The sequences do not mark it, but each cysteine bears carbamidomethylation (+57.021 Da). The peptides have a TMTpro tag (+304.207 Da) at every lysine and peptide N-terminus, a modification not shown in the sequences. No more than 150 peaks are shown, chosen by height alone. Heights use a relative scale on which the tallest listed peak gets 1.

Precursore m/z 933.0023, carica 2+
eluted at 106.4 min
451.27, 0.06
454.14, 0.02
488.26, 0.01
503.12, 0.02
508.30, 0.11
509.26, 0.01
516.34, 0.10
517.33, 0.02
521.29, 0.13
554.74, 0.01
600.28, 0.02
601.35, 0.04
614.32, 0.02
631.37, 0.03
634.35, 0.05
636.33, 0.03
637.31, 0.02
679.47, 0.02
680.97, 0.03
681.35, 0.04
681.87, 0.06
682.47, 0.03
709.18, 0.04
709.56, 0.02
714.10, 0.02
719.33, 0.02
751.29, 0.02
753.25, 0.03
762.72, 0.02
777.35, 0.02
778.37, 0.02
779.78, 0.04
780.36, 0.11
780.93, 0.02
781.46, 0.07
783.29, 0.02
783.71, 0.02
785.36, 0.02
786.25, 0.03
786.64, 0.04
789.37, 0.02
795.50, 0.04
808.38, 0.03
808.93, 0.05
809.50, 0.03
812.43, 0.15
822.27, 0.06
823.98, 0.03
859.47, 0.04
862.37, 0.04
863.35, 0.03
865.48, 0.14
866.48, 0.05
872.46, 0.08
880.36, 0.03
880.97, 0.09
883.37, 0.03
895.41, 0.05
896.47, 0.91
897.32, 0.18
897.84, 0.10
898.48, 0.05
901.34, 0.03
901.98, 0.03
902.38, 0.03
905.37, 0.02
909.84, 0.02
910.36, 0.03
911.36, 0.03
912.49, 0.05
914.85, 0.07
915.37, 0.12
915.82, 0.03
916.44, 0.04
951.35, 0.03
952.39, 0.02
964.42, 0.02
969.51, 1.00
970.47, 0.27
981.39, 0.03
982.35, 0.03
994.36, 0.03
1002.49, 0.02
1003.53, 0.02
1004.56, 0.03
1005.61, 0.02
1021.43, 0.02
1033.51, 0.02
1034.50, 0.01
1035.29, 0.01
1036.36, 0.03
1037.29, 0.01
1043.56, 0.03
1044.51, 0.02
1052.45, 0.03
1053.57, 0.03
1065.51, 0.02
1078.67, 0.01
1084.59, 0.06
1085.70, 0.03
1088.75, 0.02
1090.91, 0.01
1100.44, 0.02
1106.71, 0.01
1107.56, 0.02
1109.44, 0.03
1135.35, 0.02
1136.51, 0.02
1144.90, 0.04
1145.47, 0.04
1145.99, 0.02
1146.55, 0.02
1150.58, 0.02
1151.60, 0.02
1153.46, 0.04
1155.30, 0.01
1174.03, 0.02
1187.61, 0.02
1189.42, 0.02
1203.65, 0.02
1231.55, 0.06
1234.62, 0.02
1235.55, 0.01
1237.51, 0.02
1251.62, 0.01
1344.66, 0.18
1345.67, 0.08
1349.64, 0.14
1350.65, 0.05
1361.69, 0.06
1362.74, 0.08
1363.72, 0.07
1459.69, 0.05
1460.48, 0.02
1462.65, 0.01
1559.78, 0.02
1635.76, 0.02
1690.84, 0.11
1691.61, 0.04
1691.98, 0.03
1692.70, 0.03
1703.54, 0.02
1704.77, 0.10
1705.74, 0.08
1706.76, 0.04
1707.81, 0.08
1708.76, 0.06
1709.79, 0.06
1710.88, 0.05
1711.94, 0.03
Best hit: TDLFDPLQDLLDR (secure, 99%)
Modified residues: only the fixed ones; Formula: C77[13C]7H134N18[15N]2O27; Error: -0.1 ppm; Bond coverage: 9 of 12; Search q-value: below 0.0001; From protein: Putative dehydrogenase (KY5_4545c, A0A291QDN0); Measured neutral mass: 1863.990 Da; Order not fixed by the main ion series: L7-Q8, L10-D12
Peak identities: 516.34 (y4) | 517.33 (y4 M+1) | 521.29 (b2) | 631.37 (y5) | 634.35 (b3) | 781.46 (b4) | 872.46 (y7) | 896.47 (b5) | 897.32 (b5 M+1) | 969.51 (y8) | 970.47 (y8 M+1) | 1084.59 (y9) | 1085.70 (y9 M+1) | 1231.55 (y10) | 1234.62 (b8) | 1235.55 (b8 M+1) | 1344.66 (y11) | 1345.67 (y11 M+1) | 1349.64 (b9) | 1350.65 (b9 M+1) | 1459.69 (y12) | 1690.84 (b12)

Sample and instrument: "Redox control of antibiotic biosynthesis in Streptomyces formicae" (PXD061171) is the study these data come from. Origin (species): Streptomyces formicae. Peptides were produced with trypsin as the protease. Instrument and fragmentation method: Orbitrap Eclipse, CID. Fragment masses are of low resolution, good to about 0.5 m/z.